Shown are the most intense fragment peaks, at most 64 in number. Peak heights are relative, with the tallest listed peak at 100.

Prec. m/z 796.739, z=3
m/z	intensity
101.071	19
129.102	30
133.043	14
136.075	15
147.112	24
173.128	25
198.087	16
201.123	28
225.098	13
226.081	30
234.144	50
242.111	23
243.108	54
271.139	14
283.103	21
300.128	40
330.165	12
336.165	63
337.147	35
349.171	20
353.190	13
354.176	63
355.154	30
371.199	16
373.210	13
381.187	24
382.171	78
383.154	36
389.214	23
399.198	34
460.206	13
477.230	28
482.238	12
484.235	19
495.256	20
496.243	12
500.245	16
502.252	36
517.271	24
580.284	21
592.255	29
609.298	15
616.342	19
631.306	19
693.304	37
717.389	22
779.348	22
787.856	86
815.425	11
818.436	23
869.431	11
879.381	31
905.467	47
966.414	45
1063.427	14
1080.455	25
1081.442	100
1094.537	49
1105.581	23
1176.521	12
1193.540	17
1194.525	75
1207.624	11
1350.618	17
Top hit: ATSLEPVNNNGSVSLSTTVQNQK (fairly high, 90%)
PTMs: none
Elemental formula: C98H166N30O39
Theoretical neutral mass: 2387.1928 Da
Backbone bonds with an ion: 10 of 22
Protein match: Phytyl ester synthase 1, chloroplastic (PES1, Q9ZVN2)
Position in protein: 37-59
Taxon: Arabidopsis thaliana
Order not shown by the fragments: A1-L4, P6-V13, S14-L15, N21-Q22
Peak annotations: 101.07 (Imm-Q), 129.10 (y1-H2O), 147.11 (y1), 242.11 (b3-H2O), 373.21 (b4), 389.21 (y3), 484.24 (b5-H2O), 500.25 (y4-NH3), 502.25 (b5), 517.27 (y4), 616.34 (y5), 717.39 (y6), 818.44 (y7), 905.47 (y8), 1105.58 (y10)

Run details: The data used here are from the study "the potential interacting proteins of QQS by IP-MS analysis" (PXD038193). Sample from Arabidopsis thaliana. Conditions of this sample: material: anthers; time: flower stage 12-15; genotype: QQS overexpression (35S:QQS-Flag); extract: anti-FLAG immunoprecipitation. The proteins were cleaved with trypsin. Measured on LTQ (HCD).